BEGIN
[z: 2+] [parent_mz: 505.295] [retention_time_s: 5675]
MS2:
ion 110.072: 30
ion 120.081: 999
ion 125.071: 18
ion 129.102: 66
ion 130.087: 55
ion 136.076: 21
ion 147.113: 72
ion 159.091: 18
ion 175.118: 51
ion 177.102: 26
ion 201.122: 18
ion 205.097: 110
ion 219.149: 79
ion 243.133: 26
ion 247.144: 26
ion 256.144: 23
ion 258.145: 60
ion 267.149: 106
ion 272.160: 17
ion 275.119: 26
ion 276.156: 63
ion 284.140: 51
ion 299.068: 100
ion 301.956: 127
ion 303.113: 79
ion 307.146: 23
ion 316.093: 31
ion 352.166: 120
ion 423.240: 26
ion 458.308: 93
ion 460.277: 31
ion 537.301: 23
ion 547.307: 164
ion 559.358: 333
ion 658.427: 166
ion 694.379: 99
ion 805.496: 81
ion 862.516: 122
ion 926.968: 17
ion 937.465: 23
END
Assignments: 175.118: y_1, 458.308: y_4, 559.358: y_5, 658.427: y_6, 805.496: y_7, 862.516: y_8, 205.097: b_2, 352.166: b_3, 177.102: a_2, 201.122: internal-VT, 219.149: internal-FV-CO, 247.144: internal-FV, 258.145: internal-VTG, 272.160: internal-TGL, 120.081: imm(F)
Best candidate: FGFVTGLIR [99%]
Modifications: none
Monoisotopic mass: 1008.5757 Da
Explained intensity: 64%
Bonds covered: 6 of 8
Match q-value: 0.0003
Protein's organism: Arabidopsis thaliana
Order taken from the database: G6-I8

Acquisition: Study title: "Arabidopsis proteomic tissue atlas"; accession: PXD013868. Species: Arabidopsis thaliana. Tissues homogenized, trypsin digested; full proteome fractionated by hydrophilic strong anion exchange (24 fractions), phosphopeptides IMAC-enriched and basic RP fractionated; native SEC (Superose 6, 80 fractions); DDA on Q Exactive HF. Experimental condition: strain: Columbia-0; genotype: wild type. The protease used was trypsin. Fragmentation was carried out by HCD, with Q Exactive HF as the instrument.